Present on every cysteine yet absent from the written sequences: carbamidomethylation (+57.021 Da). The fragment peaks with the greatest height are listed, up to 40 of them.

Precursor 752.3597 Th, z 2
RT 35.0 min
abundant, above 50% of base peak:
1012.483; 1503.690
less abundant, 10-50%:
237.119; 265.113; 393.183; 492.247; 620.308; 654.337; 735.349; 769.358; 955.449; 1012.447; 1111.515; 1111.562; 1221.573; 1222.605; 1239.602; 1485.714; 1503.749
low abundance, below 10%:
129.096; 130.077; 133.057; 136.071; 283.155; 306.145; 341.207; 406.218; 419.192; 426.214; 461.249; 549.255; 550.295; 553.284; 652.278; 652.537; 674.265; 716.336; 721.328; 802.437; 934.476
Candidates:
* TYQVGWDTFCVK [very strong]
Formula: C69H98N16O20S
Precursor mass error: +12.3 ppm
Bond coverage: 8 of 11
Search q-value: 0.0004
Protein match: Collagen alpha-1(XII) chain (Col12a1, Q60847)
Protein positions: 2214-2225
Organism: Mus musculus
Order not fixed by the main ion series: T1-Y2, C10-K12
Fragment matches:
955.449  y7+
393.183  b3+
237.119  a2+
769.358  y6+
1012.447  y8+
492.247  b4+
620.308  y10++
1221.573  y10-H2O+
1111.515  y9+
654.337  y5+
735.349  b6+
1239.602  y10+
553.284  y4+
406.218  y3+

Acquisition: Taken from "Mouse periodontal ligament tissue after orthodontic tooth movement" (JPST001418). Organism of origin: Mus musculus. Digestion of the proteins employed trypsin. Mass spectrometer used: TripleTOF 5600.